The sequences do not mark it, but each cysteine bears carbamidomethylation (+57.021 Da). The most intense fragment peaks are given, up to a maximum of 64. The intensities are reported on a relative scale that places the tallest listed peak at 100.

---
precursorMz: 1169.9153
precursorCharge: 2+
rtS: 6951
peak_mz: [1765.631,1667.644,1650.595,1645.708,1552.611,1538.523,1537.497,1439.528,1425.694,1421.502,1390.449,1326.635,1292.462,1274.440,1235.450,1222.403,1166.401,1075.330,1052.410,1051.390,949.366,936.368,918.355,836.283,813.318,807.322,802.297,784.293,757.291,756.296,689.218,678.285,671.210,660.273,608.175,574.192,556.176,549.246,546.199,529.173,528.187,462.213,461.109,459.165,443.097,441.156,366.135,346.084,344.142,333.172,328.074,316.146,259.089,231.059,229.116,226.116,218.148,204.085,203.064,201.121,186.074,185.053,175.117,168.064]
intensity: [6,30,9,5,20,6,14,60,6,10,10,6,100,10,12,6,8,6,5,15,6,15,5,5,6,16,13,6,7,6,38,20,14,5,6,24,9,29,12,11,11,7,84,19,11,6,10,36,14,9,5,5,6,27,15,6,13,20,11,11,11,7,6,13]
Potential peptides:
  DDDDIDLFGS[Phospho]DDEEESEDAK (prob. 99%)
Monoisotopic mass: 2337.8170 Da
Precursor mass error: -0.4 ppm
Matched intensity: 79%
Protein: Elongation factor 1-beta (Eef1b2, A6IPG1)
Position in protein: 97-116
Observed mass: 2337.816 Da
Residues the ladder does not order: G9-D11, A19-K20
Peak assignments:
y2-17 201.121
a2 203.064
y2 218.148
int(DI) 229.116
b2 231.059
int(EE) 259.089
y3-17 316.146
b3-18 328.074
y3 333.172
int(DDI) 344.142
b3 346.084
b4-18 443.097
int(DDDI) 459.165
b4 461.109
y4 462.213
a5 546.199
y5 549.246
b5-18 556.176
b5 574.192
y6-18 660.273
b6-18 671.210
y6 678.285
b6 689.218
b7-18 784.293
b7 802.297
y7 807.322
y8-18 918.355
y8 936.368
b8 949.366
y9 1051.390
y11-98 1235.450
y12-98 1292.462
y12 1390.449
y13-98 1439.528
y13 1537.497
y14-98 1552.611
y14 1650.595
y15-98 1667.644
y15 1765.631

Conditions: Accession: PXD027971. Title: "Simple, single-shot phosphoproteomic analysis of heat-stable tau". Organisms in this study: Macaca mulatta and Rattus norvegicus. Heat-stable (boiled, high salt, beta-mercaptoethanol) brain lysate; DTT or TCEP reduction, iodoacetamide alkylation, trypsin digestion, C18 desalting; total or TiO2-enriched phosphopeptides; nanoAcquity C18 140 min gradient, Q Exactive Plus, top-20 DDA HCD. The sample was digested using trypsin.